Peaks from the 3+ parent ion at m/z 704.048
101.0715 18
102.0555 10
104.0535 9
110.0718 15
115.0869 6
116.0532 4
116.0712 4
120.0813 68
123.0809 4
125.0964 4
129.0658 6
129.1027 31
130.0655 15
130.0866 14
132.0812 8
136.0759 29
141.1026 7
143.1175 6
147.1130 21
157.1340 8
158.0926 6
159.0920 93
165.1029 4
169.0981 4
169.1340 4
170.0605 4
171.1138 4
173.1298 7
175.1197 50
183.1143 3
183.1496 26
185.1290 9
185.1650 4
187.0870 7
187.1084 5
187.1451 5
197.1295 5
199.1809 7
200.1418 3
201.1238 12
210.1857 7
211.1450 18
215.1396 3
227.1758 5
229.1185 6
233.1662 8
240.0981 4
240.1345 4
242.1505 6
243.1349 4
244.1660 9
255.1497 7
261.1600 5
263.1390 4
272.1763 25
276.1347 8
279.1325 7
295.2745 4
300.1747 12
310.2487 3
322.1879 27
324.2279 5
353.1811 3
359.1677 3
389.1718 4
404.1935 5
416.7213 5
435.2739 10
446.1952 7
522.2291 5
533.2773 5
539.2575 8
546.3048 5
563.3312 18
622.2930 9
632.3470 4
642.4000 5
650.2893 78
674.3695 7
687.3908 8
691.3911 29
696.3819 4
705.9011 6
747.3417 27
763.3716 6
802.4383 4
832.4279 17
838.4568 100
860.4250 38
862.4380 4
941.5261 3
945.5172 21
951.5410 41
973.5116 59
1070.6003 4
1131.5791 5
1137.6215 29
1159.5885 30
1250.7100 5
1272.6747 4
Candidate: SRDYQPLLWIFQQLFR
Probability: 99%
Modified residues: none
Calculated mass: 2109.1160 Da
Intensity explained: 68%
Bond coverage: 13 of 15
Protein match: pre-rRNA 2'-O-ribose RNA methyltransferase FTSJ3 (FTSJ3, Q8IY81)
Organism: Homo sapiens
Measured neutral mass: 2109.122 Da
Order taken from the database: S1-D3
Peak assignments: [(101.0715, "Imm-Q"), (120.0813, "Imm-F"), (136.0759, "Imm-Y"), (158.0926, "y1-NH3+"), (159.0920, "Imm-W"), (175.1197, "y1+"), (183.1496, "int(PL-CO)"), (199.1809, "int(LL-CO)"), (211.1450, "int(PL)"), (227.1758, "int(LL)"), (233.1662, "int(IF-CO)"), (242.1505, "int(QL)"), (261.1600, "int(IF)"), (276.1347, "int(FQ)"), (322.1879, "y2+"), (324.2279, "int(PLL)"), (359.1677, "b3+"), (404.1935, "int(FQQ)"), (435.2739, "y3+"), (522.2291, "b4+"), (546.3048, "y4-NH3+"), (563.3312, "y4+"), (622.2930, "a5+"), (650.2893, "b5+"), (674.3695, "y5-NH3+"), (691.3911, "y5+"), (747.3417, "b6+"), (832.4279, "a7+"), (838.4568, "y6+"), (860.4250, "b7+"), (945.5172, "a8+"), (951.5410, "y7+"), (973.5116, "b8+"), (1137.6215, "y8+"), (1159.5885, "b9+"), (1250.7100, "y9+"), (1272.6747, "b10+")]

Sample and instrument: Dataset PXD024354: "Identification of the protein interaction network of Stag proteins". Sample: Homo sapiens. Digestion was done with trypsin. The peptides were measured on Q Exactive. The peak lists were processed by MaxQuant, which moves fragments of known charge to their 1+ m/z.